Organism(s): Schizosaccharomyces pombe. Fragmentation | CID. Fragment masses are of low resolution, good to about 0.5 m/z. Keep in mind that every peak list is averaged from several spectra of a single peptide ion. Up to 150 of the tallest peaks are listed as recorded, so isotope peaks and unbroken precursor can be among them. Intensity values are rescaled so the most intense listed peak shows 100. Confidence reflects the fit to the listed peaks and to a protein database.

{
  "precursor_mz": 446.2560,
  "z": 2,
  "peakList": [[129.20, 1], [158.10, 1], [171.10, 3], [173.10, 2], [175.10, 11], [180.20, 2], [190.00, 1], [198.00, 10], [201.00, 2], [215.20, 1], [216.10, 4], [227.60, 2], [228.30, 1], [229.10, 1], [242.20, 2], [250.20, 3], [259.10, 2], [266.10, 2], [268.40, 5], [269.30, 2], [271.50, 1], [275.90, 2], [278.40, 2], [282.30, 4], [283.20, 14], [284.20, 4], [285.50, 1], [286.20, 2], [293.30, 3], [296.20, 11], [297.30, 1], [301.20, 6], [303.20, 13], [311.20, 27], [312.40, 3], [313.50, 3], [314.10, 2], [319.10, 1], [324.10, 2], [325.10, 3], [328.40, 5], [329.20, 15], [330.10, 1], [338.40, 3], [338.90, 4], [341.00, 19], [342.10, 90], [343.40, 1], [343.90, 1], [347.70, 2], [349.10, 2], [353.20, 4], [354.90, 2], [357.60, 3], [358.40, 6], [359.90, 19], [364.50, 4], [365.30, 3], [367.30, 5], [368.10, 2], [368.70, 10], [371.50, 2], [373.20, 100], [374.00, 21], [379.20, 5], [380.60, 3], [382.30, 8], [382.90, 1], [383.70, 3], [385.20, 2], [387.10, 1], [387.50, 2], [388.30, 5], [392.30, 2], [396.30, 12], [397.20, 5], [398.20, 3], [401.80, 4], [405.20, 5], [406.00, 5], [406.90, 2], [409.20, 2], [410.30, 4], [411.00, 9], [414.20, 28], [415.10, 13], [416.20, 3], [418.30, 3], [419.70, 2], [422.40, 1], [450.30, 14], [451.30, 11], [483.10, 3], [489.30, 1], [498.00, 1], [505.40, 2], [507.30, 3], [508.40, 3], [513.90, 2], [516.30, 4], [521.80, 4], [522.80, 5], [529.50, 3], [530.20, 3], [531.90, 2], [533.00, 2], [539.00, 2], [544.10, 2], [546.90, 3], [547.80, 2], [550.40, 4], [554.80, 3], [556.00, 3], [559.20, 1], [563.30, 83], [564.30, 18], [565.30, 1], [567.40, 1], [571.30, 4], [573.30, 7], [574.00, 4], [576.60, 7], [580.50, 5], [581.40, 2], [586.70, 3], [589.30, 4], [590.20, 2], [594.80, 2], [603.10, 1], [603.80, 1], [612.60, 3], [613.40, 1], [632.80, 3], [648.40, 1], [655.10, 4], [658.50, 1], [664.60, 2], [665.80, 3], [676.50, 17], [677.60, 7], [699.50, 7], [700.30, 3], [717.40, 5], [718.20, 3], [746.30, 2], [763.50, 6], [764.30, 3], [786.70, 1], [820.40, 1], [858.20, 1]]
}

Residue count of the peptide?
8 residues long.

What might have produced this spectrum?
AGSLIFQR (firm)

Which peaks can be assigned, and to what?
175.10: y1+
198.00: b3-H2O+
216.10: b3+
303.20: y2+
311.20: b4-H2O+
329.20: b4+
373.20: y6-H2O++
382.30: y6++
411.00: y7++
450.30: y3+
563.30: y4+
564.30: y4+ iso1
571.30: b6-H2O+
589.30: b6+
590.20: b6+ iso1
676.50: y5+
677.60: y5+ iso1
717.40: b7+
763.50: y6+

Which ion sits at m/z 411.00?
At m/z 411.00 the ion is y7++, which denotes the last 7 residues (GSLIFQR), charge 2+.

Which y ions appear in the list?
y1, y2, y3, y4, y5, y6 and y7.

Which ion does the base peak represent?
m/z 373.20 corresponds to y6-H2O++, i.e. the last 6 residues (SLIFQR), charge 2+ after loss of water.

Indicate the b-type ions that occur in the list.
b3, b4, b6 and b7.